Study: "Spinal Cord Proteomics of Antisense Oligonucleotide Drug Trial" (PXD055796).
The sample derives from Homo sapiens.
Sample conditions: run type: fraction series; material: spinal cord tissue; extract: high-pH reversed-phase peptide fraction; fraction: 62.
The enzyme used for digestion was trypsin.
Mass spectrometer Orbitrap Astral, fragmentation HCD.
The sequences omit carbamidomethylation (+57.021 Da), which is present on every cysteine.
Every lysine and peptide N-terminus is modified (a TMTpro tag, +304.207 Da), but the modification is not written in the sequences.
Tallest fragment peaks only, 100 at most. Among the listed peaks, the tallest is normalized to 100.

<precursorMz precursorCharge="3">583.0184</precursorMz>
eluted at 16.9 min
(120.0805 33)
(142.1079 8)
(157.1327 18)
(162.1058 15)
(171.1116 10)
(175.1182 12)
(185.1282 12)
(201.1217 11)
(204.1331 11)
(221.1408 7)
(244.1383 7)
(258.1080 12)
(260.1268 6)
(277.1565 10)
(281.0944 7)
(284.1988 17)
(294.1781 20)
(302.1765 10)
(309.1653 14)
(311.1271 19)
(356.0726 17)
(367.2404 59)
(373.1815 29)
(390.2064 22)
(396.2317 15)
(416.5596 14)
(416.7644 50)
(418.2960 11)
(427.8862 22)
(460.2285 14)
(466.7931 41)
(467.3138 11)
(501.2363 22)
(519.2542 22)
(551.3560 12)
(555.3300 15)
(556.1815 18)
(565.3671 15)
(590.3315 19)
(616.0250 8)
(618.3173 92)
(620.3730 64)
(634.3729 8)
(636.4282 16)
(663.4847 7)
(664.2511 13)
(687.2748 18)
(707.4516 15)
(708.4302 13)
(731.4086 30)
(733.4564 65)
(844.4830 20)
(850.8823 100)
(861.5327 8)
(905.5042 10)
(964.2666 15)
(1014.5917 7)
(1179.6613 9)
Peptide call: MIALVALLVEQSR
ID confidence: 98%
Mass error: -3.7 ppm | Intensity explained: 34% | Bonds covered: 8 of 12 | Protein: Ubiquitin carboxyl-terminal hydrolase 34 (USP34, Q70CQ2) | Residues: 2517-2529 | Precursor neutral mass: 1746.033 Da | Stretches of unproven order: M1-A3, V5-A6, Q11-S12
Marked peaks: 175.12 is y1; 390.21 is y3; 519.25 is y4; 260.13 is y4^2; 618.32 is y5; 731.41 is y6; 844.48 is y7; 1014.59 is y9; 620.37 is b3; 733.46 is b4; 244.14 is y2-18; 373.18 is y3-17; 501.24 is y4-18; 555.33 is y10-18^2